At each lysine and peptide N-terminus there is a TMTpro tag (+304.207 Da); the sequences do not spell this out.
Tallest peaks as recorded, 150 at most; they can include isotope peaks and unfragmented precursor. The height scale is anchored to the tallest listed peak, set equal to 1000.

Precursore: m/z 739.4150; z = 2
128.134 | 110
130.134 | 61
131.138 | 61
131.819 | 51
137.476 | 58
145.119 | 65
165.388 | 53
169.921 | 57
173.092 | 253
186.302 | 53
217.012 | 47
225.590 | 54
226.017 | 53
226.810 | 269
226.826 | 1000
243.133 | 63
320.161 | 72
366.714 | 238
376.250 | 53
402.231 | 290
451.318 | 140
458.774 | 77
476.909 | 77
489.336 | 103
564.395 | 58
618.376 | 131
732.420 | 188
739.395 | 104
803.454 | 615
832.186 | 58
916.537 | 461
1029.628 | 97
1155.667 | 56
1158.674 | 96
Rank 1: ALENALLEFPG (confidence 0.99)
Modifications: only the fixed ones
Molecular formula: C62[13C]7H109N13[15N]2O20
Bonds covered: 9 of 10
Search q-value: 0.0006
Precursor neutral mass: 1476.815 Da
Specificity: one end was not made by the enzyme
Peaks accounted for: reporter at 128.134; reporter at 130.134; reporter at 131.138; y2 at 173.092; int. LE at 243.133; y3 at 320.161; b1 at 376.250; b2 at 489.336; b3 at 618.376; b4 at 732.420; b5 at 803.454; b6 at 916.537; b7 at 1029.628; b8 at 1158.674

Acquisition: The protease here was trypsin. The instrument was Orbitrap Fusion Lumos.